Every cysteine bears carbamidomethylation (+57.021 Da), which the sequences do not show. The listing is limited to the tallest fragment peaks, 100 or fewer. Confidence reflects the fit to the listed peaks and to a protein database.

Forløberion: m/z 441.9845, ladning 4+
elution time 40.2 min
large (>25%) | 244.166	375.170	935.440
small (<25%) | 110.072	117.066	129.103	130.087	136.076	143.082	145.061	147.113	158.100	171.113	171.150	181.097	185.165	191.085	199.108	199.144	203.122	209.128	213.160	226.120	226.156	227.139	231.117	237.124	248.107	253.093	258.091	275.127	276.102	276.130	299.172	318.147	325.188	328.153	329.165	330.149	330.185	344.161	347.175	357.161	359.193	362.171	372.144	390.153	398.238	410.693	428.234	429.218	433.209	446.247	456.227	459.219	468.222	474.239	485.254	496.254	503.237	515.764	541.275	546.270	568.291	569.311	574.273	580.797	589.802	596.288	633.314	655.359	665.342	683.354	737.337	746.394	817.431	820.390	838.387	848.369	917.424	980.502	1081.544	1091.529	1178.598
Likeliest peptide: GSMVVIPTYALHHDPK (0.99)
Modifications: none; Theoretical neutral mass: 1763.9029 Da; Matched intensity: 72%; Bond coverage: 14 of 15; Protein: Cytochrome P450 3A5 (CYP3A5, P20815); Position in protein: 391-406; Organism: Homo sapiens; Observed mass: 1763.909 Da; Order taken from the database: G1-S2
Ions assigned: 147.113 [y1], 244.166 [y2], 359.193 [y3], 496.254 [y4], 633.314 [y5], 746.394 [y6], 817.431 [y7], 980.502 [y8], 1081.544 [y9], 541.275 [y9++], 1178.598 [y10], 589.802 [y10++], 145.061 [b2], 276.102 [b3], 375.170 [b4], 474.239 [b5], 129.103 [y1-H2O], 130.087 [y1-NH3], 226.156 [y2-H2O], 227.139 [y2-NH3], 580.797 [y10-H2O++], 258.091 [b3-H2O], 357.161 [b4-H2O], 456.227 [b5-H2O], 569.311 [b6-H2O], 117.066 [a2], 248.107 [a3], 347.175 [a4], 446.247 [a5], 171.113 [int. PT-CO], 171.150 [int. VV-CO], 181.097 [int. PT-H2O], 185.165 [int. VI-CO], 199.108 [int. PT], 199.144 [int. VV], 203.122 [int. MV-CO], 213.160 [int. VI], 231.117 [int. MV], 253.093 [int. HD], 275.127 [int. HH], 318.147 [int. SMV], 330.185 [int. MVV], 344.161 [int. PTY-H2O], 362.171 [int. PTY], 390.153 [int. HHD], 433.209 [int. PTYA], 485.254 [int. YALH], 503.237 [int. LHHD], 683.354 [int. PTYALH], 110.072 [imm(H)], 136.076 [imm(Y)]

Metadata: Organism(s): Homo sapiens. Proteolysis: trypsin. How were the ions fragmented? By HCD.